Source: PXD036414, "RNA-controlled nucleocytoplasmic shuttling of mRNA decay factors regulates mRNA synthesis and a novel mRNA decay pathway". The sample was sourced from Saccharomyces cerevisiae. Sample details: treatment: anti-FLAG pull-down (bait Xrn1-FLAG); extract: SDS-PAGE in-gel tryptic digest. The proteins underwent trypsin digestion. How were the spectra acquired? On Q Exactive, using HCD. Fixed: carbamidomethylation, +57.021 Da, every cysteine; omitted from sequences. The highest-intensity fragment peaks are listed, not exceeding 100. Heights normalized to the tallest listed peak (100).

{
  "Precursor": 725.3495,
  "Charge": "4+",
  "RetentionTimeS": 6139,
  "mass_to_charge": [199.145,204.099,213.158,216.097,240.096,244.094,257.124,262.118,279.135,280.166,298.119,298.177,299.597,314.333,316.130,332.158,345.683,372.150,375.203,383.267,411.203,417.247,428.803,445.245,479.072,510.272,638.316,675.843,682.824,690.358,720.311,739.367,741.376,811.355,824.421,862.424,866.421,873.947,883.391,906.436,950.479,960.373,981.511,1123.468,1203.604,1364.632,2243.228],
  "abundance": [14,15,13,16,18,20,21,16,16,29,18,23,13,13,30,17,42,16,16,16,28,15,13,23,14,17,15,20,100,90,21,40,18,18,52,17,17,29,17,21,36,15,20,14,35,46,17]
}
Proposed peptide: DQQSSFSSQQQPSIFPSLSEPFANNK
ID confidence: very likely, 90%
Modifications: none; Elemental formula: C126H188N34O45; Mass error: +7.6 ppm; Explained intensity: 36%; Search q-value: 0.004; Precursor neutral mass: 2897.369 Da; Stretches of unproven order: D1-Q2, S4-Q10, P12-I14, P16-L18, S19-E20, P21-A23, N24-K26
Interpreted peaks: 375.20 y3 | 690.36 y6 | 345.68 y6++ | 906.44 y8 | 1203.60 y11 | 675.84 y12++ | 824.42 y15++ | 244.09 b2 | 372.15 b3 | 1123.47 b10 | 216.10 a2 | 280.17 internal PSI-H2O | 298.18 internal PSI | 445.25 internal PSIF